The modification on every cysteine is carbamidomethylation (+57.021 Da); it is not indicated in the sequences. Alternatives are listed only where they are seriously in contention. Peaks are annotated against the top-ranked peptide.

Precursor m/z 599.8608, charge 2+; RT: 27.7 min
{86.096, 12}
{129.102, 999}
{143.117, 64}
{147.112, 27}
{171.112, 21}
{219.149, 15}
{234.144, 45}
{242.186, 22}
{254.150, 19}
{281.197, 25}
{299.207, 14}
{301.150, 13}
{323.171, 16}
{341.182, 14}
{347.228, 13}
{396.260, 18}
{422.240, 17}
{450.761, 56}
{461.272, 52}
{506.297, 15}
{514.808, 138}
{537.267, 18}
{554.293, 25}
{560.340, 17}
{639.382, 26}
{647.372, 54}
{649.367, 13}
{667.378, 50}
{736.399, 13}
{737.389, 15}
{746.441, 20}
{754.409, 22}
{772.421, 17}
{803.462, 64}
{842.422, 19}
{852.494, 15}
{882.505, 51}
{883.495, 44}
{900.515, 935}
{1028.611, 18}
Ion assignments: 147.112 y1 | 234.144 y2 | 347.228 y3 | 461.272 y4 | 560.340 y5 | 647.372 y6 | 746.441 y7 | 803.462 y8 | 900.515 y9 | 450.761 y9^2+ | 1028.611 y10 | 514.808 y10^2+ | 171.112 b2 | 299.207 b3 | 396.260 b4 | 639.382 b7 | 852.494 b9 | 129.102 y1-H2O | 882.505 y9-H2O | 883.495 y9-NH3 | 506.297 y10-NH3^2+ | 281.197 b3-H2O | 143.117 a2 | 242.186 int(LK) | 254.150 int(PGV) | 301.150 int(SVN) | 341.182 int(PGVS) | 554.293 int(PGVSVN) | 86.096 imm(L/I)
Candidate: GLKPGVSVNLSK
Match confidence: almost certain
Other possibilities: n/a
Elemental formula: C53H95N15O16
Monoisotopic mass: 1197.7081 Da
Precursor mass error: -0.9 ppm
Backbone bonds with an ion: 10 of 11
Termini: one end was not made by the enzyme
Order not shown by the fragments: G1-L2

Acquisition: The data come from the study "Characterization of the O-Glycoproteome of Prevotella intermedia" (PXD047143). The sample was obtained from Prevotella intermedia ATCC 25611 = DSM 20706. The sample: strain: ATCC 25611. Digestion was done with trypsin. The instrument in this experiment was Orbitrap Fusion Lumos.